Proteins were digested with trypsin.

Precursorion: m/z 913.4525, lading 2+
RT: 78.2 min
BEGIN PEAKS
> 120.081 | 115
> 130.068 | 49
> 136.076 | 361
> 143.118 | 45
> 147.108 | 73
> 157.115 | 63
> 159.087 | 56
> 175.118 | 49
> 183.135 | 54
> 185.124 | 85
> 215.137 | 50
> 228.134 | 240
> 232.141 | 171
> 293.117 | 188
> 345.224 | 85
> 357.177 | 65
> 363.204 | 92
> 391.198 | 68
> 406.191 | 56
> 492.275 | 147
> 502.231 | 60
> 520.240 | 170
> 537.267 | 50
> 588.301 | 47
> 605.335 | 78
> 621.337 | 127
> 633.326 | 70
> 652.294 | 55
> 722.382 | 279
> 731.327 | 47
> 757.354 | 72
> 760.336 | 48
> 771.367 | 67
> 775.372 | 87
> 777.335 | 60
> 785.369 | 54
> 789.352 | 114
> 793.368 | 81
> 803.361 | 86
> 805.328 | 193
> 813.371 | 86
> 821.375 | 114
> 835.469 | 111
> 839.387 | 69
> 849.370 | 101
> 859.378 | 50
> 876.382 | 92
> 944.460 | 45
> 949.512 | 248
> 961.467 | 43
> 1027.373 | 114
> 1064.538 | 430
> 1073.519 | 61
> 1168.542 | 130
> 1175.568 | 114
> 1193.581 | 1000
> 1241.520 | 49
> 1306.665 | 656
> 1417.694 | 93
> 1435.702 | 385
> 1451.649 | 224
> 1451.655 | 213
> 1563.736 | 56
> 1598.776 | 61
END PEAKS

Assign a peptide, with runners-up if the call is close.
1. GGLYEIEDNLTEFLGR: 99%

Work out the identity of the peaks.
1193.581 is y10; 1306.665 is y11; 1064.538 is y9; 1435.702 is y12; 136.076 is immonium Y; 722.382 is y6; 949.512 is y8; 228.134 is b3; 232.141 is y2; 520.240 is b5; 621.337 is y5; 120.081 is immonium F; 1175.568 is y10-H2O; 835.469 is y7; 1417.694 is y12-H2O; 363.204 is a4; 345.224 is y3; 633.326 is b6; 391.198 is b4; 1598.776 is y13; 502.231 is b5-H2O; 859.378 is b8-H2O; 215.137 is int. LT; 175.118 is y1

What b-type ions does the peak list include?
b3, b4, b5 and b6.

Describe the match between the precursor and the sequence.
The calculated value is m/z 913.4520, and the resulting error is +0.6 ppm.

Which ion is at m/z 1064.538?
What appears at m/z 1064.538 is y9, namely the last 9 residues (DNLTEFLGR), charge 1+.

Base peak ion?
That's y10 at m/z 1193.581, in other words the last 10 residues (EDNLTEFLGR), charge 1+.